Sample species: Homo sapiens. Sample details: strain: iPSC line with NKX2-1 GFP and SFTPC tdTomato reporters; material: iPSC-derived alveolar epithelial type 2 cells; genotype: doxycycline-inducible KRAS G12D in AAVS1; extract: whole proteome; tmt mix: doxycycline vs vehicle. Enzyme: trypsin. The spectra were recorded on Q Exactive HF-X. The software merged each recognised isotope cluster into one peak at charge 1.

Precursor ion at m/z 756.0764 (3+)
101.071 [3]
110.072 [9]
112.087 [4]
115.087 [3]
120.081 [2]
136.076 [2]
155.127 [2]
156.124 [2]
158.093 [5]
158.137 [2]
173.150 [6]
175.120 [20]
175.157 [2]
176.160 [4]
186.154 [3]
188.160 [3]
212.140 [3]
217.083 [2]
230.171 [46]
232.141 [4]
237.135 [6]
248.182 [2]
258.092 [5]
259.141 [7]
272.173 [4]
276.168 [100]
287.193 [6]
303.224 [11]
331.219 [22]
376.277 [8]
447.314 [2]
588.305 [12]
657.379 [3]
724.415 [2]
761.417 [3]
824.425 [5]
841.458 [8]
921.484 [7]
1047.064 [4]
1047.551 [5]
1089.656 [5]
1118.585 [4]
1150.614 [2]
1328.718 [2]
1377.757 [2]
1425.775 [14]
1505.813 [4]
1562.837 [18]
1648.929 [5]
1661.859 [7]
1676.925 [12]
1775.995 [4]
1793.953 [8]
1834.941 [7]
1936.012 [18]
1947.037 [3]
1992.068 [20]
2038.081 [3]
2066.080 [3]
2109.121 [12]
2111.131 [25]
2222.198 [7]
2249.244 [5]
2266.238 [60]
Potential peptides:
  (tmt)-TPC(cam)PRPPLAGTQGLVTDTR | high, 99%
Modifications: a TMT 6/10/11-plex tag on the N-terminus and carbamidomethylation on C3
Chemical formula: C94[13C]4H165N28[15N]O30S
Calculated mass: 2265.2102 Da
Share of listed intensity explained: 64%
Cleavages seen: 11 of 18
From protein: Protein Shroom3 (SHROOM3, Q8TF72)
Species: Homo sapiens
Observed mass: 2265.207 Da
Stretches of unproven order: P2-C3, P4-R5, P7-L8, G10-T11, L14-D17
Fragment annotation: 101.071 (Q immonium), 112.087 (R-NH3 immonium), 158.093 (y1-NH3), 175.120 (y1), 217.083 (int TD), 230.171 (intact tag), 258.092 (int PC(cam)), 259.141 (y2-NH3), 276.168 (y2), 303.224 (a1), 331.219 (b1), 588.305 (b3), 761.417 (y7), 824.425 (b5-NH3), 841.458 (b5), 921.484 (b6-NH3), 1047.551 (y10), 1118.585 (y11), 1328.718 (y13), 1377.757 (b11), 1425.775 (y14), 1505.813 (b12), 1562.837 (b13), 1936.012 (y18), 2266.238 (p)